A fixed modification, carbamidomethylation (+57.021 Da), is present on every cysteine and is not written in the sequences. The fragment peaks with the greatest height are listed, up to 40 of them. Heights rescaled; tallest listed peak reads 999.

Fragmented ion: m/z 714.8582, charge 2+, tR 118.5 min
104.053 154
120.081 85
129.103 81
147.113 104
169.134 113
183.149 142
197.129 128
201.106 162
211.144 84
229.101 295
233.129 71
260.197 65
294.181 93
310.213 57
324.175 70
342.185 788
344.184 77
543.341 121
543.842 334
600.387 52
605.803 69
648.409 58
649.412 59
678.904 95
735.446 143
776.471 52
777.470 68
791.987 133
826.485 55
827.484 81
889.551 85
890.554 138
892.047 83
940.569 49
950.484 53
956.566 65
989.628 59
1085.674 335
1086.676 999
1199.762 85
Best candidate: FAPYEMLLMWK - fairly confident, 90%
Modifications: none; Explained intensity: 12%; Cleavages seen: 3 of 10; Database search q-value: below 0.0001; Protein match: Acetylgalactosaminyl-O-glycosyl-glycoprotein beta-1,3-N-acetylglucosaminyltransferase (B3gnt6, Q3USF0); Protein's organism: Mus musculus; Observed mass: 1427.702 Da
Matched peaks:
  201.106 b2-H2O+
  104.053 Imm-M
  147.113 y1+
  120.081 Imm-F
  129.103 y1-H2O+
  605.803 y9++
  950.484 y7+
Likely co-fragmented peptide: MPIPVIQAFGILK (2+, m/z 713.93): b2+ 229.101, y2+ 260.197, b3+ 342.185, y6+ 648.409, y7+ 776.471, y8+ 889.551, y10+ 1085.674

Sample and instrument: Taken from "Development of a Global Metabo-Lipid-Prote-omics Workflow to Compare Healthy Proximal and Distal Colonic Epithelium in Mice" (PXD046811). Sample species: Mus musculus. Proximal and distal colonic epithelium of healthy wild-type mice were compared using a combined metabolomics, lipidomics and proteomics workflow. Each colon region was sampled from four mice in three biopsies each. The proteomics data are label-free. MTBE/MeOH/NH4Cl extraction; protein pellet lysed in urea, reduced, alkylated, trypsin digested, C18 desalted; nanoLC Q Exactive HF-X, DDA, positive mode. Recorded for this sample: genotype: wild type; health: healthy. For digestion, trypsin was used. Mass spectrometer Q Exactive HF-X, fragmentation HCD.